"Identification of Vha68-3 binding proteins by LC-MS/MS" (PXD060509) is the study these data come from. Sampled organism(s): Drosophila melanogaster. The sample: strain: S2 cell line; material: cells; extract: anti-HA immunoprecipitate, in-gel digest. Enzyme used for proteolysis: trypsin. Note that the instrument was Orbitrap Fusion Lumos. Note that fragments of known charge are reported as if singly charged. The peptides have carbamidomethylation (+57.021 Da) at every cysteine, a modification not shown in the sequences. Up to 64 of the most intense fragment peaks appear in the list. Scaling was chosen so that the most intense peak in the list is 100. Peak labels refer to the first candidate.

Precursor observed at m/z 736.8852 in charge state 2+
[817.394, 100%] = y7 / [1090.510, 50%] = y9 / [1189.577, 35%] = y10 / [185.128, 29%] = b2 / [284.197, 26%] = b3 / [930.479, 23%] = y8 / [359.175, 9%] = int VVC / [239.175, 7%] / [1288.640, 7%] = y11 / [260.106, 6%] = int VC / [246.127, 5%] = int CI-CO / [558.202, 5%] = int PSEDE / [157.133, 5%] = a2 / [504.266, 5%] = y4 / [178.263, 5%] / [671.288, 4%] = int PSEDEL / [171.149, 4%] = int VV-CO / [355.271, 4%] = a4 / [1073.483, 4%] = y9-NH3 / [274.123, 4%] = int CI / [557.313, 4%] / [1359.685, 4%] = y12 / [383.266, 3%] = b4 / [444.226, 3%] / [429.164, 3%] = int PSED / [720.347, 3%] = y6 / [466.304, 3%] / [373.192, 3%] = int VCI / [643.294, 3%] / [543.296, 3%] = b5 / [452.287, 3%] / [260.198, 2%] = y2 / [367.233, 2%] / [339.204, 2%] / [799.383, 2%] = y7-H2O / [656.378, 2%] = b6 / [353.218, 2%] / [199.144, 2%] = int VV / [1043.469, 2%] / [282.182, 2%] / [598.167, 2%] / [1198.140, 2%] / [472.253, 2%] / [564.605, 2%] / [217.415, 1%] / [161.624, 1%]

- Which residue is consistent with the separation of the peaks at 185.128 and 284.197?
  Here the gap is 99.069, a match for valine (V) with its residue mass of 99.068.

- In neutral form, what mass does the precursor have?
  (m/z − 1.00728) × 2 = 1471.756 Da.

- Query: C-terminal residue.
  Lysine, K.

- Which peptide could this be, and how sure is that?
  IAVVCIPSEDELK
Conf.: confident, 99%

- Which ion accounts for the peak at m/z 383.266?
  Peak m/z 383.266 -> b4: the first 4 residues (IAVV), charge 1+.

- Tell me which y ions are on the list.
  y2, y4, y6, y7, y8, y9, y10, y11 and y12.

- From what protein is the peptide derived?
  Uncharacterized protein, isoform C (Dmel\CG30122, E1JGL8), residues 813 to 825; the same sequence is also encoded elsewhere (other genes: 4).